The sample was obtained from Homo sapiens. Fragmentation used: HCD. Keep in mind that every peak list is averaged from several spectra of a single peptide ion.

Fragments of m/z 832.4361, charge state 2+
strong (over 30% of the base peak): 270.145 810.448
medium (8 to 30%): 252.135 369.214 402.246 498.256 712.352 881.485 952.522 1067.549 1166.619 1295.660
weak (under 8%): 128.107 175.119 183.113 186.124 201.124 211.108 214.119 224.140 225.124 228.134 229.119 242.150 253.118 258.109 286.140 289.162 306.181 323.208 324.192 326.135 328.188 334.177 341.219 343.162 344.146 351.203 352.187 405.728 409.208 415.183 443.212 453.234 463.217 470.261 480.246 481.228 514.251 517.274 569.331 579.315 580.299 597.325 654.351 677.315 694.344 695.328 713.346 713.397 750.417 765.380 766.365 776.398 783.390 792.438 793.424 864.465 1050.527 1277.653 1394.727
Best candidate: (ac)-LNVEVDAAPPVDLNR [99%]
Modifications: acetylation on the N-terminus
Chemical formula: C72H118N20O25
Calculated mass: 1662.8577 Da
Cleavages seen: 12 of 14
Protein: Keratin, type I cuticular Ha5 (KRT35, Q92764)
Organism: Homo sapiens
Marked peaks:
175.12: y1 +R
289.16: y2 +N
402.25: y3 +L
517.27: y4 +D
713.40: y6 +PV
810.45: y7 +P
405.73: y7²⁺
881.49: y8 +A
952.52: y9 +A
1067.55: y10 +D
1166.62: y11 +V
1295.66: y12 +E
1394.73: y13 +V
270.15: b2 +(ac)-LN
369.21: b3 +V
498.26: b4 +E
597.33: b5 +V
712.35: b6 +D
783.39: b7 +A
792.44: y7-H2O
793.42: y7-NH3
864.47: y8-NH3
1050.53: y10-NH3
1277.65: y12-H2O
252.14: b2-H2O
253.12: b2-NH3
351.20: b3-H2O
352.19: b3-NH3
480.25: b4-H2O
481.23: b4-NH3
579.32: b5-H2O
580.30: b5-NH3
694.34: b6-H2O
695.33: b6-NH3
765.38: b7-H2O
766.37: b7-NH3
128.11: a1
242.15: a2
341.22: a3
470.26: a4
569.33: a5
186.12: internal NV-CO
201.12: internal VE-CO
211.11: internal VE-H2O
214.12: internal NV
228.13: internal LN
229.12: internal VE
258.11: internal DAA
286.14: internal VDA
326.14: internal EVD-H2O
328.19: internal VEV
343.16: internal NVE
344.15: internal EVD
409.21: internal PPVD
415.18: internal EVDA
443.21: internal VEVD
713.35: b6 iso1